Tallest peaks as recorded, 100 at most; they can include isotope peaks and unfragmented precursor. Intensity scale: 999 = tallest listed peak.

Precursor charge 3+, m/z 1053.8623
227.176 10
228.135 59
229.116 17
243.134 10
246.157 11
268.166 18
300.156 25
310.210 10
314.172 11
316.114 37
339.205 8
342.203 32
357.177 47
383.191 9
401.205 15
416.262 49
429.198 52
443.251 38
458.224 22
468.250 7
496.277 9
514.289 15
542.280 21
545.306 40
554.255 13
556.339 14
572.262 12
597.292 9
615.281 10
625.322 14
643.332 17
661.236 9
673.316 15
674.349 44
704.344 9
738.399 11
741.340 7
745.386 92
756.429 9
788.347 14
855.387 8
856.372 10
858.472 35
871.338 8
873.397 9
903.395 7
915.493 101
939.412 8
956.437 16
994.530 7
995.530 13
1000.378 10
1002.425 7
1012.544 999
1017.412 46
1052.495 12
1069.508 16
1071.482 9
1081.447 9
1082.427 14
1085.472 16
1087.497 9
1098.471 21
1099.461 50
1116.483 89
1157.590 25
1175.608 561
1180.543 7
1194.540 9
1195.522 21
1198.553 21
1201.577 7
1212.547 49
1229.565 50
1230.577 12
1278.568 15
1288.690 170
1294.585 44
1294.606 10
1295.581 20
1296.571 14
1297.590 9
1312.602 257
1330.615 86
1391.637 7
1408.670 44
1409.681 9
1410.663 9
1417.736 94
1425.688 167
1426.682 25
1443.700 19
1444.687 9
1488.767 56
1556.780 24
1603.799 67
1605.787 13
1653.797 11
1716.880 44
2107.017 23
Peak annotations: 246.157 (y2 +AR), 416.262 (y4 +GL), 545.306 (y5 +E), 674.349 (y6 +E), 745.386 (y7 +A), 858.472 (y8 +L), 915.493 (y9 +G), 1012.544 (y10 +P), 1175.608 (y11 +Y), 1288.690 (y12 +I), 1417.736 (y13 +E), 1488.767 (y14 +A), 1603.799 (y15 +D), 1716.880 (y16 +L), 228.135 (b2 +NL), 357.177 (b3 +E), 458.224 (b4 +T), 673.316 (b6 +NT), 788.347 (b7 +D), 1017.412 (b9 +ND), 1116.483 (b10 +V), 1229.565 (b11 +L), 1330.615 (b12 +T), 1443.700 (b13 +I), 1556.780 (b14 +L), 994.530 (y10-H2O), 1157.590 (y11-H2O), 554.255 (b5-H2O), 1000.378 (b9-NH3), 1098.471 (b10-H2O), 1099.461 (b10-NH3), 1212.547 (b11-NH3), 1312.602 (b12-H2O), 1425.688 (b13-H2O), 1653.797 (b15-H2O), 1201.577 (a11), 227.176 (internal IL), 243.134 (internal LE), 268.166 (internal PGL), 300.156 (internal LDA), 314.172 (internal AEI), 316.114 (internal DAE), 339.205 (internal PGLA), 342.203 (internal ILD), 429.198 (internal LDAE), 443.251 (internal TILD), 468.250 (internal PGLAE), 597.292 (internal PGLAEE), 1230.577 (b11 13C), 1426.682 (b13-H2O 13C)
Best match: NLETNTDNDVLTILDAEIYPGLAEEGLAR
Chance of being right: 99%
Modifications: none | Calculated mass: 3158.5619 Da | Backbone bonds with an ion: 23 of 28 | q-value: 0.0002 | Source protein: Isoleucine--tRNA ligase, cytoplasmic (SMACR_07812, A0A8S8ZH26) | Taxon: Sordaria macrospora | Stretches of unproven order: N1-L2, N5-T6, N8-D9, G26-L27, A28-R29

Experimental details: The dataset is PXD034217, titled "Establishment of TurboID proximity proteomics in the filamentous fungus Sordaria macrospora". organism=Sordaria macrospora. The study establishes TurboID-based proximity labeling (BioID) in the filamentous fungus Sordaria macrospora, using the STRIPAK complex interactor SCI1 as bait. Four biological replicates of a deletion strain complemented with SCI1-TurboID and four of a control strain expressing free TurboID were biotin-boosted, and biotinylated proteins were affinity-enriched and quantified label-free. Recorded for this sample: material: mycelium; medium: Sordaria Westergaard's medium with 50 nM biotin and 40 mg/L arginine; time: 4 days growth; treatment: biotin boost 10 µM, 30 min; extract: biotin affinity purification (Strep-Tactin). Proteins were digested with trypsin. These spectra were measured on Q Exactive HF. Peaks come from MaxQuant's processed lists, in which most multiply charged fragments are given as 1+.